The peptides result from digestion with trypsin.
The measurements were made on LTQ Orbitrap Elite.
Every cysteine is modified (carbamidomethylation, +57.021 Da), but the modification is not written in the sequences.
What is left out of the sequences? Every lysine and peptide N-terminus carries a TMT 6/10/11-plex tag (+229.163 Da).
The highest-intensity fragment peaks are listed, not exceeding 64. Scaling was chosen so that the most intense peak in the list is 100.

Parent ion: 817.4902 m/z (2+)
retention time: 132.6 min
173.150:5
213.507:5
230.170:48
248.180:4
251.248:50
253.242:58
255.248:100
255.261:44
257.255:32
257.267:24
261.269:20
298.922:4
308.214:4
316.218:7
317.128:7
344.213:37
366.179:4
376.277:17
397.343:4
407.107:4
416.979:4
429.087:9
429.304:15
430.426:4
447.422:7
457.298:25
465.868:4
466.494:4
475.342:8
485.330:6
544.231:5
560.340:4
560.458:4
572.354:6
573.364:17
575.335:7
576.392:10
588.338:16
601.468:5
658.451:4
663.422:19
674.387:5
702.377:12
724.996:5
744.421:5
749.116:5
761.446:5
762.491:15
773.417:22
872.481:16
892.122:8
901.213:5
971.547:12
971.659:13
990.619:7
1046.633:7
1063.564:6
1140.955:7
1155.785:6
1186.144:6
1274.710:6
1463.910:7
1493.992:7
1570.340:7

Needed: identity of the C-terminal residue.
K = lysine.

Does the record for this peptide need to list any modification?
No, nothing to report.

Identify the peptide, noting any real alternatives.
1. NLMNAVVSTVK [0.99]

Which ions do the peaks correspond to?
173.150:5 n/a
213.507:5 n/a
230.170:48 cleaved tag
248.180:4 n/a
251.248:50 n/a
253.242:58 n/a
255.248:100 n/a
255.261:44 n/a
257.255:32 n/a
257.267:24 n/a
261.269:20 n/a
298.922:4 n/a
308.214:4 n/a
316.218:7 a1+
317.128:7 int. MNA
344.213:37 b1+
366.179:4 n/a
376.277:17 y1+
397.343:4 n/a
407.107:4 n/a
416.979:4 n/a
429.087:9 n/a
429.304:15 a2+
430.426:4 n/a
447.422:7 n/a
457.298:25 b2+
465.868:4 n/a
466.494:4 n/a
475.342:8 y2+
485.330:6 n/a
544.231:5 n/a
560.340:4 a3+
560.458:4 n/a
572.354:6 n/a
573.364:17 n/a
575.335:7 n/a
576.392:10 y3+
588.338:16 b3+
601.468:5 n/a
658.451:4 n/a
663.422:19 y4+
674.387:5 a4+
702.377:12 b4+
724.996:5 n/a
744.421:5 n/a
749.116:5 n/a
761.446:5 n/a
762.491:15 y5+
773.417:22 b5+
872.481:16 b6+
892.122:8 n/a
901.213:5 n/a
971.547:12 b7+
971.659:13 n/a
990.619:7 n/a
1046.633:7 y8+
1063.564:6 n/a
1140.955:7 n/a
1155.785:6 n/a
1186.144:6 n/a
1274.710:6 n/a
1463.910:7 n/a
1493.992:7 n/a
1570.340:7 n/a

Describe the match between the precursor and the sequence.
From the calculated m/z, 817.4892, an error of +1.2 ppm follows.